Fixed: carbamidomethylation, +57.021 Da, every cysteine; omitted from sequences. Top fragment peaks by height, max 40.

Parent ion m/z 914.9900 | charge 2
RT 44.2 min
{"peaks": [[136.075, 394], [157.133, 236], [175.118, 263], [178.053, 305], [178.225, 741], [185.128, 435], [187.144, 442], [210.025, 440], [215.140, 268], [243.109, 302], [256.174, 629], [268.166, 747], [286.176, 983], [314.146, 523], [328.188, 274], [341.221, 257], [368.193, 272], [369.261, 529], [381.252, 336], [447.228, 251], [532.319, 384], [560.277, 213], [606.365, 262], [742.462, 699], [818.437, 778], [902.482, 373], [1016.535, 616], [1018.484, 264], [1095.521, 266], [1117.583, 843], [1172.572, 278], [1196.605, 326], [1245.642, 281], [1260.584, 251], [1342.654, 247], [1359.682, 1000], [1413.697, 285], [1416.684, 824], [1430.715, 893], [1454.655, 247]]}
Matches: {"AITIANQTNCPLYITK(+8)": "almost certain, 99%"}
Theoretical neutral mass: 1827.9644 Da
Bond coverage: 12 of 15
Protein match: Dihydropyrimidinase-related protein 2 (DPYSL2, Q16555)
Residues: 239-254
Protein's organism: Homo sapiens
Order taken from the database: A1-I2, P11-L12, T15-K16
Annotation:
* 136.08 = imm(Y)
* 157.13 = a2
* 185.13 = b2
* 187.14 = IT-CO internal
* 215.14 = IT internal
* 243.11 = NQ internal
* 256.17 = y2
* 268.17 = b3-H2O
* 286.18 = b3
* 314.15 = ANQ internal
* 369.26 = y3
* 381.25 = b4-H2O
* 532.32 = y4
* 742.46 = y6
* 902.48 = y7
* 1016.54 = y8
* 1117.58 = y9
* 1245.64 = y10
* 1342.65 = y11-NH3
* 1359.68 = y11
* 1413.70 = y12-NH3
* 1430.72 = y12

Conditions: The specimen is from Homo sapiens. Digestion was done with trypsin. MS2 spectra: HCD, acquired on Orbitrap Fusion Lumos.